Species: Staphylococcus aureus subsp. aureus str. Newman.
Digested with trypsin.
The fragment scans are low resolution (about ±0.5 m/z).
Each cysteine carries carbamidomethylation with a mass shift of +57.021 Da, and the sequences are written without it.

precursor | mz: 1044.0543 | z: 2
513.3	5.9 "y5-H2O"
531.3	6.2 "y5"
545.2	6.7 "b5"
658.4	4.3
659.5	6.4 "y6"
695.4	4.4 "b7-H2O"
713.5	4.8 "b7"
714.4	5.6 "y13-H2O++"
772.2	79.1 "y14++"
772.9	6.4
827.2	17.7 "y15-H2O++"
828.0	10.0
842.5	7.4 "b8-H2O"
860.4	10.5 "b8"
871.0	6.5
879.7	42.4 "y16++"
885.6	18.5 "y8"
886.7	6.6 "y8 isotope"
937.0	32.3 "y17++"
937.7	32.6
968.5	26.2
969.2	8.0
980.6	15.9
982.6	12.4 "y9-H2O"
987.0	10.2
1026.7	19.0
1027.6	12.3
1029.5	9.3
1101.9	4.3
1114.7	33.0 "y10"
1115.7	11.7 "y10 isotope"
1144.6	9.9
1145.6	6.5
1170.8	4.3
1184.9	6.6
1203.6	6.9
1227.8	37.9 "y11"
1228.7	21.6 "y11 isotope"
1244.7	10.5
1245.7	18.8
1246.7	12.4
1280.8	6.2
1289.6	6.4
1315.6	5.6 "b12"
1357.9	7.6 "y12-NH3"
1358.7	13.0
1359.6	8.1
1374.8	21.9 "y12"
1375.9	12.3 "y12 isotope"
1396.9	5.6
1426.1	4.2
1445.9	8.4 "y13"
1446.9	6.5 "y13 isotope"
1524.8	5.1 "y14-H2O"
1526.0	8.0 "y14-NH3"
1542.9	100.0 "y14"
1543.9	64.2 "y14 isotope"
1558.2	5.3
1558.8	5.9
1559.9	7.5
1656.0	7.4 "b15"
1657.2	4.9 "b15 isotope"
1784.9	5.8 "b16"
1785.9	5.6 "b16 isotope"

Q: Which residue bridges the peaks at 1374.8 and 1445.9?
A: gap=71.1; residue=alanine (A); residue mass=71.0

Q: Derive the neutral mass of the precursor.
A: 2086.094 Da, found by subtracting 1.00728 from the m/z and multiplying the difference by 2.

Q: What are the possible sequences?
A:
#1 VDDSQPAFINDILKVEGVK - 0.99

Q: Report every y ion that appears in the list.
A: y5, y6, y8, y10, y11, y12, y13, y14, y16 and y17.

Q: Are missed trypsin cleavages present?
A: missed=1; after K14.

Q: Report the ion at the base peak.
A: At m/z 1542.9 the ion is y14, which denotes the last 14 residues (PAFINDILKVEGVK), charge 1+.